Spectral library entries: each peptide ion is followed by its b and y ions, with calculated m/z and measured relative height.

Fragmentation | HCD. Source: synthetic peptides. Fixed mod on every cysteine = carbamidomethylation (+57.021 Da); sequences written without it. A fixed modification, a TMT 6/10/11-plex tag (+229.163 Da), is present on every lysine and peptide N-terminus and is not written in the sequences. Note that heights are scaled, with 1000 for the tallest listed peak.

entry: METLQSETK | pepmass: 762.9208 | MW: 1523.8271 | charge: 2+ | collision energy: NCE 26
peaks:
361.211 <636>[b1]  376.276 <545>[y1]  477.323 <909>[y2]  490.253 <818>[b2]  591.301 <545>[b3]
606.366 <273>[y3]  693.398 <1000>[y4]  704.385 <727>[b4]  821.457 <727>[y5]  832.444 <727>[b5]
919.476 <273>[b6]  934.541 <455>[y6]  1035.588 <818>[y7]  1048.518 <636>[b7]  1149.566 <364>[b8]
1164.631 <727>[y8]
$$$$

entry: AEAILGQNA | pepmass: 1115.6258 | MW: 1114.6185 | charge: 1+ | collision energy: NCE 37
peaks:
204.098 <20>[y2]  301.207 <150>[b1]  430.250 <580>[b2]  501.287 <1000>[b3]  614.371 <520>[b4]
727.455 <150>[b5]  784.477 <70>[b6]  912.535 <30>[b7]
$$$$

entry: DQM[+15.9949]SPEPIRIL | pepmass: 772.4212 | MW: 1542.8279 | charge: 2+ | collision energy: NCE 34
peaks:
245.186 <90>[y2]  345.197 <1000>[b1]  401.287 <140>[y3]  473.256 <370>[b2]  514.371 <20>[y4]
611.424 <890>[y5]  620.291 <90>[b3]  650.332 <200>[b9++]  706.874 <60>[b10++]  707.323 <120>[b4]
837.519 <370>[y7]  924.551 <150>[y8]  933.419 <200>[b6]  1071.587 <10>[y9]  1143.555 <20>[b8]
1199.645 <30>[y10]
$$$$

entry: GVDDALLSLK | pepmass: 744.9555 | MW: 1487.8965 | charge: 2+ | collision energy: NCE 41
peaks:
287.192 <290>[b1]  376.276 <540>[y1]  386.260 <150>[b2]  489.360 <200>[y2]  501.287 <480>[b3]
576.392 <370>[y3]  616.314 <1000>[b4]  687.351 <590>[b5]  689.476 <230>[y4]  800.435 <530>[b6]
802.560 <90>[y5]  873.597 <150>[y6]  913.519 <260>[b7]  988.624 <80>[y7]  1000.551 <140>[b8]
1103.651 <50>[y8]  1113.635 <40>[b9]
$$$$

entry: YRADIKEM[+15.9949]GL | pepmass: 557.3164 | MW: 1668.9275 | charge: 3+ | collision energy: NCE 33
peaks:
132.102 <60>[y1]  189.123 <140>[y2]  275.171 <90>[b2++]  310.690 <40>[b3++]  336.159 <60>[y3]
368.203 <1000>[b4++]  424.745 <30>[b5++]  549.335 <30>[b2]  603.374 <50>[b6++]  667.895 <60>[b7++]
735.399 <40>[b4]  741.413 <40>[b8++]  822.459 <30>[y5]  935.543 <80>[y6]
$$$$

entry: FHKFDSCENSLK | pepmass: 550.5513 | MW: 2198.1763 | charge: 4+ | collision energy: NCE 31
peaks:
245.184 <20>[y2++]  257.652 <20>[b2++]  376.276 <1000>[y1]  377.239 <20>[b1]  378.555 <130>[b5+++]
407.566 <100>[b6+++]  436.281 <100>[b3++]  460.909 <80>[b7+++]  489.360 <380>[y2]  503.924 <200>[b8+++]
509.816 <70>[b4++]  514.298 <50>[b2]  541.938 <200>[b9+++]  567.329 <360>[b5++]  570.949 <120>[b10+++]
576.392 <320>[y3]  610.845 <200>[b6++]  690.435 <160>[y4]  690.860 <220>[b7++]  755.382 <330>[b8++]
812.403 <170>[b9++]  819.477 <20>[y5]  855.919 <80>[b10++]
$$$$

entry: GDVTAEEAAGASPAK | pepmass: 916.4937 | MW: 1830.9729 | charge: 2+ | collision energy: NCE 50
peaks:
287.192 <100>[b1]  376.276 <160>[y1]  402.219 <1000>[b2]  447.313 <40>[y2]  501.287 <200>[b3]
544.366 <90>[y3]  602.335 <230>[b4]  631.398 <30>[y4]  673.372 <130>[b5]  802.414 <120>[b6]
931.457 <80>[b7]  1002.494 <30>[b8]
$$$$

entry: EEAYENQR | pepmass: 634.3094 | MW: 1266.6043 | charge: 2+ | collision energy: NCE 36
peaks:
175.119 <810>[y1]  303.178 <170>[y2]  359.213 <430>[b1]  417.220 <520>[y3]  488.255 <670>[b2]
559.292 <1000>[b3]  722.356 <720>[b4]  780.363 <290>[y6]  851.398 <620>[b5]  909.406 <270>[y7]
965.441 <190>[b6]
$$$$

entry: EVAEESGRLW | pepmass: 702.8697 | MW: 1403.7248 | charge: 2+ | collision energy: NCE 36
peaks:
205.097 <450>[y1]  318.181 <140>[y2]  359.213 <1000>[b1]  458.281 <510>[b2]  529.318 <540>[b3]
531.304 <100>[y4]  544.283 <720>[b8++]  600.825 <120>[b9++]  618.336 <540>[y5]  658.361 <800>[b4]
747.378 <310>[y6]  787.404 <760>[b5]  874.436 <270>[b6]  876.421 <190>[y7]  931.457 <360>[b7]
947.458 <470>[y8]  1046.526 <660>[y9]
$$$$

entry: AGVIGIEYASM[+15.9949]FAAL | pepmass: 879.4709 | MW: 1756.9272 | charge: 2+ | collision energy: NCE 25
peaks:
203.139 <100>[y2]  457.297 <243>[b3]  570.381 <243>[b4]  627.403 <129>[b5]  740.487 <657>[b6]
869.529 <1000>[b7]  1032.593 <472>[b8]  1103.630 <757>[b9]  1190.662 <329>[b10]  1337.697 <243>[b11]
$$$$

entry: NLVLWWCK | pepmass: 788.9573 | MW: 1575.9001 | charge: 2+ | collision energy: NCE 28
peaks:
344.213 <360>[b1]  376.276 <310>[y1]  457.297 <570>[b2]  536.306 <460>[y2]  556.366 <1000>[b3]
669.450 <810>[b4]  722.386 <610>[y3]  855.529 <420>[b5]  908.465 <480>[y4]  1021.549 <480>[y5]
1041.608 <110>[b6]  1120.617 <180>[y6]  1201.639 <40>[b7]  1233.702 <80>[y7]
$$$$

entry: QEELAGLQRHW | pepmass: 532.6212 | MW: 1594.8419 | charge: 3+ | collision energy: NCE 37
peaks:
205.097 <90>[y1]  342.156 <70>[y2]  358.229 <120>[b1]  370.204 <30>[y5++]  398.714 <50>[y6++]
434.233 <40>[y7++]  487.271 <400>[b2]  498.257 <60>[y3]  616.314 <1000>[b3]  626.316 <220>[y4]
627.854 <170>[b9++]  696.383 <70>[b10++]  729.398 <370>[b4]  739.400 <100>[y5]  796.421 <470>[y6]
800.435 <110>[b5]  857.457 <230>[b6]  867.458 <370>[y7]  980.542 <60>[y8]
$$$$